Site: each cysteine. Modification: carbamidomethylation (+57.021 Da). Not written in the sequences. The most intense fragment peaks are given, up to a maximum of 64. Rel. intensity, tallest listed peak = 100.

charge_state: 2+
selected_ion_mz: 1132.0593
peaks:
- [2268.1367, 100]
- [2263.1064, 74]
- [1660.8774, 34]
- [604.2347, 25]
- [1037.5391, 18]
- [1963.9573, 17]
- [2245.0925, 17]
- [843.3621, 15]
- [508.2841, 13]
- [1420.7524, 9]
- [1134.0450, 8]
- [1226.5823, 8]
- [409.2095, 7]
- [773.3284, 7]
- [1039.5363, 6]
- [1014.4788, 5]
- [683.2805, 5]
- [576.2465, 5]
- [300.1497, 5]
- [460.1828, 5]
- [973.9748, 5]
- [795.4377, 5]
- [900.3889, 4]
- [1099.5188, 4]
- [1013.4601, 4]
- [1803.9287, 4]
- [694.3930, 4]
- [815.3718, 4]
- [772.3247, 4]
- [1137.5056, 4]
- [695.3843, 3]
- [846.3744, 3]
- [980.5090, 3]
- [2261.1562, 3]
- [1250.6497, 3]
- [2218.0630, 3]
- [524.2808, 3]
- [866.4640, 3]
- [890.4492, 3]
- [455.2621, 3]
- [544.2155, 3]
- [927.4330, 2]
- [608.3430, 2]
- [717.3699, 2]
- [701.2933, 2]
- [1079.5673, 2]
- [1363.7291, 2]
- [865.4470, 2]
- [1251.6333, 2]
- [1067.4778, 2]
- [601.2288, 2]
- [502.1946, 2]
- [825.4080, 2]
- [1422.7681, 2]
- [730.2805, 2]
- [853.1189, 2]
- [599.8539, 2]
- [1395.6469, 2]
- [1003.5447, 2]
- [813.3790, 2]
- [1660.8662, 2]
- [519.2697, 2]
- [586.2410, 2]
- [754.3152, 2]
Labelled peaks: 508.2841 -> y4, 694.3930 -> y6, 795.4377 -> y7, 866.4640 -> y8, 980.5090 -> y9, 1037.5391 -> y10, 1250.6497 -> y12, 1363.7291 -> y13, 1420.7524 -> y14, 1803.9287 -> y19, 1963.9573 -> y20, 300.1497 -> b3, 460.1828 -> b4, 604.2347 -> b6, 701.2933 -> b7, 772.3247 -> b8, 843.3621 -> b9, 900.3889 -> b10, 1013.4601 -> b11, 1226.5823 -> b13, 865.4470 -> y18-NH3^2, 973.9748 -> y20-NH3^2, 683.2805 -> b7-H2O, 754.3152 -> b8-H2O, 576.2465 -> a6, 815.3718 -> a9, 2263.1064 -> p, 524.2808 -> int. PAAGLN
Likeliest peptide: DAICGSPAAGLNVGNATSVVFSR
Probability correct: 0.99
Chemical formula: C95H155N29O33S | Theoretical neutral mass: 2262.1063 Da | Explained intensity: 50% | Cleavages seen: 14 of 22 | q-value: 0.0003 | Source protein: Cilia- and flagella-associated protein 52 (Cfap52, Q5F201) | Taxon: Mus musculus | Order not fixed by the main ion series: D1-I3, G5-S6, N12-V13, S18-V19, V20-R23

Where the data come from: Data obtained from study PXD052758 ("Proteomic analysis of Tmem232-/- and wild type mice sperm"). Sample organism: Mus musculus. Conditions of this sample: material: sperm from caudal epididymis; time: 8 weeks old; multiplexed genotypes: Tmem232 knockout and wild type. Proteolysis: trypsin. MS/MS acquired on timsTOF Pro. Charge deconvolution was applied to those fragments whose charge was readable.